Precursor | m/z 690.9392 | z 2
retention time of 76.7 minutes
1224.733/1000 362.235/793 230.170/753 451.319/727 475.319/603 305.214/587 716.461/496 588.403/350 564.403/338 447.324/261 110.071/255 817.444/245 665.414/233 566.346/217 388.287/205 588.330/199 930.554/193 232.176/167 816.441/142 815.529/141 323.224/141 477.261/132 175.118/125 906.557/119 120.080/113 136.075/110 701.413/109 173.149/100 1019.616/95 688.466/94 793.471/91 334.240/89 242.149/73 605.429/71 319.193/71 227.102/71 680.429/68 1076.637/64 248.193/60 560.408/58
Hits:
#1 [TMTpro]-GIIQVDK[TMTpro] [highly likely]
PTMs: a TMTpro tag on the N-terminus and a TMTpro tag on K7
Calculated mass: 1379.8633 Da
Intensity explained: 53%
Cleavages seen: 6 of 6
Precursor neutral mass: 1379.864 Da
Order taken from the database: none
What each peak is: IQ internal 242.15, cleaved tag 305.21, a1 334.24, b1 362.24, a2 447.32, y1 451.32, b2 475.32, a3 560.41, y2 566.35, b3 588.40, y3 665.41, a4 688.47, b4 716.46, y4 793.47, b5 815.53, y5 906.56, b6 930.55

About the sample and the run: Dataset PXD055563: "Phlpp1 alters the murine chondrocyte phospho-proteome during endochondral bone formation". Sample from Mus musculus. Proteolysis was carried out with trypsin. Instrument | Orbitrap Fusion Lumos.